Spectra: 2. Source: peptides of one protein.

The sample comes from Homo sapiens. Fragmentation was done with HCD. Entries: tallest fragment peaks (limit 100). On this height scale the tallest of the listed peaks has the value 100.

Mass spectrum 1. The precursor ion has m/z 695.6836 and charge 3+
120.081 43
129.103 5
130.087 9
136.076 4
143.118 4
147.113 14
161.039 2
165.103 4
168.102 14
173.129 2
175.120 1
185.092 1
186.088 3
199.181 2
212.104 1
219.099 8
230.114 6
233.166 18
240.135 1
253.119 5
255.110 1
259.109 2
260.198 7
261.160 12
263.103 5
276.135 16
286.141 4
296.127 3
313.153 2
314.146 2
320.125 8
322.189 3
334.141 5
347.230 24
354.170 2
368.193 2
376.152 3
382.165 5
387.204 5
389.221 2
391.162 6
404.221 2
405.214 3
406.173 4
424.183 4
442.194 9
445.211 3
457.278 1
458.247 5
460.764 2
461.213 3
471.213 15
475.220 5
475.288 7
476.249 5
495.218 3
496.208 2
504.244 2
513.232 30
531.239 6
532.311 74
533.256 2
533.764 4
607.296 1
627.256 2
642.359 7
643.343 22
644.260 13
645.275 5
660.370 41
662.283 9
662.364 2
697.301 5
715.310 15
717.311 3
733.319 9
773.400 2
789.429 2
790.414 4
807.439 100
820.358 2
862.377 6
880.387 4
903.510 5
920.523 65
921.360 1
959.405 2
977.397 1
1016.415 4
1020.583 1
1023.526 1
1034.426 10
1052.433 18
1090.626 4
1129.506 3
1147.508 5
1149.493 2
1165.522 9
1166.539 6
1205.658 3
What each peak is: 147.113 (y1 +K) | 260.198 (y2 +L) | 347.230 (y3 +S) | 475.288 (y4 +Q) | 532.311 (y5 +G) | 660.370 (y6 +Q) | 807.439 (y7 +F) | 404.221 (y7²⁺) | 920.523 (y8 +I) | 460.764 (y8²⁺) | 1090.626 (y10 +GI) | 1205.658 (y11 +D) | 531.239 (b5) | 662.283 (b6 +M) | 733.319 (b7 +A) | 880.387 (b8 +F) | 1052.433 (b10 +DG) | 1165.522 (b11 +I) | 129.103 (y1-H2O) | 130.087 (y1-NH3) | 457.278 (y4-H2O) | 642.359 (y6-H2O) | 643.343 (y6-NH3) | 789.429 (y7-H2O) | 790.414 (y7-NH3) | 442.194 (b4-H2O) | 513.232 (b5-H2O) | 715.310 (b7-H2O) | 862.377 (b8-H2O) | 977.397 (b9-H2O) | 1034.426 (b10-H2O) | 1147.508 (b11-H2O) | 186.088 (internal QG) | 212.104 (internal TQ-H2O) | 230.114 (internal TQ) | 233.166 (internal IF-CO) | 261.160 (internal IF) | 263.103 (internal FD) | 276.135 (internal FQ) | 286.141 (internal DGI) | 314.146 (internal QGQ) | 320.125 (internal FDG) | 334.141 (internal AFD) | 389.221 (internal IFQ) | 391.162 (internal AFDG) | 461.213 (internal FQGQ) | 120.081 (imm. F)
Top hit: ETTQAMAFDGIIFQGQSLK [99%]

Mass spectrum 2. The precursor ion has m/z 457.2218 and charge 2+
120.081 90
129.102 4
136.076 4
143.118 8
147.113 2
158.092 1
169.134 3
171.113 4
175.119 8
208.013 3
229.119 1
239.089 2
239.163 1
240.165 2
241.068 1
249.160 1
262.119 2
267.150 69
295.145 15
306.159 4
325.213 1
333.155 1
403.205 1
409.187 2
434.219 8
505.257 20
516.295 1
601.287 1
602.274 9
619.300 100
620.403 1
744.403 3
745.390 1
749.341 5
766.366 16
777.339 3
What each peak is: 175.119 (y1 +R) | 306.159 (y2 +M) | 434.219 (y3 +Q) | 505.257 (y4 +A) | 619.300 (y5 +N) | 766.366 (y6 +F) | 295.145 (b2 +FF) | 409.187 (b3 +N) | 158.092 (y1-NH3) | 602.274 (y5-NH3) | 749.341 (y6-NH3) | 267.150 (a2) | 262.119 (internal FN) | 333.155 (internal FNA) | 120.081 (imm. F)
Top hit: FFNAQMR [99%]

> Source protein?
Splicing factor U2AF 65 kDa subunit (U2AF2, P26368).

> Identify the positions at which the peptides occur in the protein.
FFNAQMR (168-174), ETTQAMAFDGIIFQGQSLK (207-225).

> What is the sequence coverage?
They account for 26 of the protein's 475 residues (5%).